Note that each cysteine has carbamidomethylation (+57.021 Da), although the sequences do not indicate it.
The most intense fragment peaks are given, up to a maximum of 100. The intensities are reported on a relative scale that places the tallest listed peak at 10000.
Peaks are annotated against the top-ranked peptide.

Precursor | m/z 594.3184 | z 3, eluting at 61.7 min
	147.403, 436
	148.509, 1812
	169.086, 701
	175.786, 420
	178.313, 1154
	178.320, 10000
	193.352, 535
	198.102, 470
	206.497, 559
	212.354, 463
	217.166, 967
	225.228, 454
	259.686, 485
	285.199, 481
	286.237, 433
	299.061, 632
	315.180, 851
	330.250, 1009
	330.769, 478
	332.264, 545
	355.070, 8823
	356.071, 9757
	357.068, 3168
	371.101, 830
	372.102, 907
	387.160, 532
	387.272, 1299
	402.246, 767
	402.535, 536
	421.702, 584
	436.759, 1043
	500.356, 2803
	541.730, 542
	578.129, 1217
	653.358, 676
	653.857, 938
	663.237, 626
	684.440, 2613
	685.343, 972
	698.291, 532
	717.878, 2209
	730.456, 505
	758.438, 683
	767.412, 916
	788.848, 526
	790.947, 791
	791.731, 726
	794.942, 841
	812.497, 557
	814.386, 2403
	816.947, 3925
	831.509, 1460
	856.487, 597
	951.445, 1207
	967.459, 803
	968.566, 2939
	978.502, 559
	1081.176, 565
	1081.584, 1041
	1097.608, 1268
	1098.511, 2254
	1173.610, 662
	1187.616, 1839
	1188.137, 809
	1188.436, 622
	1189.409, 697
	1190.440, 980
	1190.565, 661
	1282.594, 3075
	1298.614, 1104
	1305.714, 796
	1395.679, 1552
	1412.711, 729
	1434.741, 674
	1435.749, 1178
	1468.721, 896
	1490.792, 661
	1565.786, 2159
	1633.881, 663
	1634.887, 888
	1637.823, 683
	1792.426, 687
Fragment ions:
c2 217.166
c3 330.250
c4 387.272
c5 500.356
c12++ 653.358
c12++ isotope 653.857
c7 684.440
z6 685.343
c13++ 717.878
c14++ 767.412
z7 814.386
c15++ 816.947
c8 831.509
z8 951.445
y8 967.459
c9 968.566
c10 1097.608
z9 1098.511
z11 1282.594
y11 1298.614
c12 1305.714
z12 1395.679
c13 1434.741
y13 1468.721
z14 1565.786
z15+H 1637.823
Putative peptide: KALGISPFHEHAEVVF (confidence 99%)
Elemental formula: C84H125N21O22 | Precursor mass error: +1.4 ppm | Bond coverage: 12 of 15 | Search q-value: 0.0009 | Species: Homo sapiens

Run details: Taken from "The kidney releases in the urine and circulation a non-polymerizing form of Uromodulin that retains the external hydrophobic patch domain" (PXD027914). Origin (species): Homo sapiens. The proteins were cleaved with chymotrypsin. MS2 fragmentation method: EThcD.